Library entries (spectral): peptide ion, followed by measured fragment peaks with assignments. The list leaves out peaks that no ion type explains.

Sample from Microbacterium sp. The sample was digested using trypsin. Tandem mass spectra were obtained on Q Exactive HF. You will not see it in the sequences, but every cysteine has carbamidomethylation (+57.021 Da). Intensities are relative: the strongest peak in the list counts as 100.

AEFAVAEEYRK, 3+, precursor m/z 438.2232
[102.055,40] immonium E
[120.081,92] immonium F
[129.102,13] y1-18
[147.113,6] y1
[173.092,100] a2
[201.087,51] b2
[303.214,4] y2
[318.182,6] internal FAV
[330.145,5] b3-18
[398.204,6] y6^2+
[447.739,5] y7^2+
[466.276,17] y3
[483.255,11] y8^2+
[556.786,4] y9^2+
[595.317,22] y4
[724.365,30] y5
[795.399,93] y6
[894.469,33] y7
[965.501,11] y8
Probability: 0.99